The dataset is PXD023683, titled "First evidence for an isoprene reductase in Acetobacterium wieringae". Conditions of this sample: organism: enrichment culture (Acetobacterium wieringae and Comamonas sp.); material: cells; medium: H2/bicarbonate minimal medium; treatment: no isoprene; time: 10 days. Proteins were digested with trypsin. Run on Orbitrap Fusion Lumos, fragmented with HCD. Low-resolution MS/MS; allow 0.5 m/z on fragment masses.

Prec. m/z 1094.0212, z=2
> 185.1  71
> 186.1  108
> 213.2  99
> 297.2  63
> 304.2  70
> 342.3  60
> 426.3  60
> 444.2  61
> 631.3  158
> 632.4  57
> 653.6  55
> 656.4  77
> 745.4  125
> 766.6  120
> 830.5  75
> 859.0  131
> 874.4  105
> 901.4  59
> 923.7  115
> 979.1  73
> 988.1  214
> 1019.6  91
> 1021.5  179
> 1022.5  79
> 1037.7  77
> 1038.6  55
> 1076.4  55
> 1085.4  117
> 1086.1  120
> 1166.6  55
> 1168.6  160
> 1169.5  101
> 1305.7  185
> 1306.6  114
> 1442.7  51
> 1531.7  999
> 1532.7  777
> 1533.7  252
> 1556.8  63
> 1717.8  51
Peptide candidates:
* IVEEGKPEHFFENPTEER [99%]
Matched intensity: 82%; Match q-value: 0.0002; Precursor neutral mass: 2186.028 Da
Peak annotations: 1531.7: y_12, 1532.7: y_12 iso1, 988.1: y_16++, 1305.7: y_10, 1021.5: y_8, 1168.6: y_9, 631.3: y_5, 859.0: y_14++, 745.4: y_6, 766.6: y_12++, 923.7: y_15++, 1306.6: y_10 iso1, 874.4: y_7, 1169.5: y_9 iso1, 213.2: b_2, 1019.6: b_9, 1022.5: y_8 iso1, 1037.7: y_17++, 656.4: b_6, 830.5: y_13++, 979.1: y_16-H2O++, 185.1: a_2, 304.2: y_2, 1556.8: b_13, 342.3: b_3, 632.4: y_5 iso1, 1166.6: b_10, 653.6: y_10++, 1442.7: b_12